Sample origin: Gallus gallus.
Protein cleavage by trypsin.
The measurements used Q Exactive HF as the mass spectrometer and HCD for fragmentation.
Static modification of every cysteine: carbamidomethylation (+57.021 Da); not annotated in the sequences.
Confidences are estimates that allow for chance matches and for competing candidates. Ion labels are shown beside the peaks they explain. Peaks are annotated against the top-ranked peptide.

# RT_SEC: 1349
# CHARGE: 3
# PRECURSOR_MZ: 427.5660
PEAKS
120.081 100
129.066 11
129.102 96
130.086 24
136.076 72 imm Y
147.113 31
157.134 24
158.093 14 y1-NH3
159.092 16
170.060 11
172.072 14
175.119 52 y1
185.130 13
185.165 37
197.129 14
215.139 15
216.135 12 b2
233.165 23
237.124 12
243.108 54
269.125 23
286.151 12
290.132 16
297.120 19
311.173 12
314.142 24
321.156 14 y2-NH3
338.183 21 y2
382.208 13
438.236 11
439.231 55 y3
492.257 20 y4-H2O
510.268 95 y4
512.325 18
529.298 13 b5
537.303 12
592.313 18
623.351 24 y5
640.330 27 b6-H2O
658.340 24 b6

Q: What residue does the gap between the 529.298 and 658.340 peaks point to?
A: A residue mass of 129.043, that of glutamate (E), matches the observed gap of 129.042.

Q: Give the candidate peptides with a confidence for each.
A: SKLEAEIATYR, probability 0.99

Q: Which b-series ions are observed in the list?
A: b2, b5 and b6.

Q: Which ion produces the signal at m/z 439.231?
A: m/z 439.231 is assigned as y3, that is, the last 3 residues (TYR), charge 1+.